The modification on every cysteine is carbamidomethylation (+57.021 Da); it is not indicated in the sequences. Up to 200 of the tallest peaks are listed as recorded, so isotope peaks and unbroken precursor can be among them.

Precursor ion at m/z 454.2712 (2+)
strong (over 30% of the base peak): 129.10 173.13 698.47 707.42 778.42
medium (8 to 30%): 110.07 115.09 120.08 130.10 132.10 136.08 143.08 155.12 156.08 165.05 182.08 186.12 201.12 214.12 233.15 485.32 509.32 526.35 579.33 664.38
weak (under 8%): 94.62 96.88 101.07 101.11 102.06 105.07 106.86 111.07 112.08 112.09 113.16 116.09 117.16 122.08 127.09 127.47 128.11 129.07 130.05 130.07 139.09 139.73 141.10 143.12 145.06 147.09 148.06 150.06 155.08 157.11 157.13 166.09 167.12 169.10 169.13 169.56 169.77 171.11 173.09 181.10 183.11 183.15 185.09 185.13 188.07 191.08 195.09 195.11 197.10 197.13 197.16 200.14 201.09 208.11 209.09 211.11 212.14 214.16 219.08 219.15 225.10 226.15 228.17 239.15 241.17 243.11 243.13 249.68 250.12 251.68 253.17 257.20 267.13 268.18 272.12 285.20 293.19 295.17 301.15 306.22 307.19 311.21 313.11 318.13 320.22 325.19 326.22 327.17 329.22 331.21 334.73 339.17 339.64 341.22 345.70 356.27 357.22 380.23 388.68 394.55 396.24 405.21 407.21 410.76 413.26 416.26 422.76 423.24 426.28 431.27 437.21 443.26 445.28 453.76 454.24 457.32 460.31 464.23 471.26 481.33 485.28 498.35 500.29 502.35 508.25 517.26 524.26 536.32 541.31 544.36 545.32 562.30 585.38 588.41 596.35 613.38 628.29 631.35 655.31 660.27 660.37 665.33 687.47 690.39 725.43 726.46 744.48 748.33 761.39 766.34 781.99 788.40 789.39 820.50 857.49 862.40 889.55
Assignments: 101.07 -> immonium Q; 101.11 -> immonium K; 112.09 -> immonium R-NH3; 136.08 -> immonium Y; 173.13 -> a2; 182.08 -> y1; 183.11 -> b2-H2O; 201.12 -> b2; 295.17 -> y2; 307.19 -> b5^2; 311.21 -> b3-H2O; 329.22 -> b3; 345.70 -> y5-NH3^2; 405.21 -> y3-H2O; 410.76 -> y6^2; 413.26 -> int. KRQ; 485.32 -> b4; 526.35 -> int. IKRQ; 562.30 -> y4-NH3; 579.33 -> y4; 585.38 -> a5; 596.35 -> b5-NH3; 613.38 -> b5; 690.39 -> y5-NH3; 698.47 -> a6; 707.42 -> y5; 726.46 -> b6; 820.50 -> y6
Plausible peptides:
* SIKRQLY 0.99
Molecular formula: C41H70N12O11
Precursor mass error: -0.9 ppm
Matched intensity: 34%
Backbone bonds with an ion: 6 of 6
Source protein: Pre-rRNA-processing protein pro-1 (pro-1, Q22006)
Specificity: one end was not made by the enzyme
Residues whose order the peaks leave open: none

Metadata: Species: Caenorhabditis elegans. Experimental condition: strain: syp-4::ha(ie29); gfp::cosa-1(meIs8); genotype: HA-tagged SYP-4, GFP-tagged COSA-1; material: meiotic nuclei from germline; time: young adult (48 hours after L1); medium: peptone-enriched nematode growth medium with E. coli OP50; treatment: bait: anti-HA antibody (SYP-4::HA); extract: anti-HA immunoprecipitation, in-gel digestion. The peptides come from proteins digested with chymotrypsin.